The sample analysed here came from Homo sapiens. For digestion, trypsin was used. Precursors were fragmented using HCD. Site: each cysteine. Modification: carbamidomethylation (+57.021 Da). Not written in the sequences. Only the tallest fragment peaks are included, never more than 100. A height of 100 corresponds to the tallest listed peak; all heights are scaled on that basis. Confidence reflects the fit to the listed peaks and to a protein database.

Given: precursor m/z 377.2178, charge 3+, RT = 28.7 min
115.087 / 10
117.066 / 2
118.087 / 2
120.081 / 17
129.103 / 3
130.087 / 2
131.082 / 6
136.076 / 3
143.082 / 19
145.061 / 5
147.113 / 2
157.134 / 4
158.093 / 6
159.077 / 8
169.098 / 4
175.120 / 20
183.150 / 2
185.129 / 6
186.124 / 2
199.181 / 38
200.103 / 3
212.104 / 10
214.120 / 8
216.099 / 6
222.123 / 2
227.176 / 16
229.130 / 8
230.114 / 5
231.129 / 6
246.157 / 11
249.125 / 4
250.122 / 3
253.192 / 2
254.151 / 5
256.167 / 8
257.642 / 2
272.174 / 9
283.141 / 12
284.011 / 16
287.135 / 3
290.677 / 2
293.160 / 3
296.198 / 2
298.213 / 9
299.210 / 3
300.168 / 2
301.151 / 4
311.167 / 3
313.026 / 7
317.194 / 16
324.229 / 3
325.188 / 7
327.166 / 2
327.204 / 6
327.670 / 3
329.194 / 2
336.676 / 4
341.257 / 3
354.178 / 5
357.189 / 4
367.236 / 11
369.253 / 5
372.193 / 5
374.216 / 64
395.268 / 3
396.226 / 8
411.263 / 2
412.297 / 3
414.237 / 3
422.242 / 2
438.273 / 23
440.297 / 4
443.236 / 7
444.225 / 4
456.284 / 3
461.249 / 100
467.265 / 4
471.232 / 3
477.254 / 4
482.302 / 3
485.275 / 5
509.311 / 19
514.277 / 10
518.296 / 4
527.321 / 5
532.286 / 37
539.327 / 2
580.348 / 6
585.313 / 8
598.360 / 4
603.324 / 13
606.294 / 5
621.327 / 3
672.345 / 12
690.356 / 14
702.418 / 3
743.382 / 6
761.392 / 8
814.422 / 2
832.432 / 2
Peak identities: 115.087 = int. AA-CO; 117.066 = int. SG-CO; 131.082 = int. AS-CO; 143.082 = int. AA; 145.061 = int. SG; 157.134 = int. LA-CO; 158.093 = y1-NH3; 159.077 = int. AS; 175.120 = y1; 185.129 = int. LA; 199.181 = a2; 200.103 = int. GAA; 212.104 = int. AAS-H2O; 214.120 = int. AAA; 216.099 = int. ASG; 222.123 = y5-H2O++; 227.176 = b2; 229.130 = y2-NH3; 230.114 = int. AAS; 231.129 = y5++; 246.157 = y2; 256.167 = int. LAA; 257.642 = y6-H2O++; 287.135 = int. AASG; 293.160 = y7-H2O++; 298.213 = b3; 300.168 = y3-NH3; 301.151 = int. AAAS; 317.194 = y3; 327.204 = int. LAAA; 336.676 = y8-H2O++; 341.257 = a4; 357.189 = y4-NH3; 369.253 = b4; 372.193 = y9-H2O++; 374.216 = y4; 443.236 = y5-H2O; 444.225 = y5-NH3; 461.249 = y5; 509.311 = b6-H2O; 514.277 = y6-H2O; 527.321 = b6; 532.286 = y6; 580.348 = b7-H2O; 585.313 = y7-H2O; 598.360 = b7; 603.324 = y7; 672.345 = y8-H2O; 690.356 = y8; 743.382 = y9-H2O; 761.392 = y9; 814.422 = y10-H2O; 832.432 = y10
What it could be: {"LLAAASAASGAAR": 0.99}
Modifications: none
Molecular formula: C47H84N16O16
Explained intensity: 73%
Backbone bonds with an ion: 11 of 12
From protein: Nocturnin (NOCT, Q9UK39)
Protein positions: 46-58
Neutral mass: 1128.632 Da
Order taken from the database: none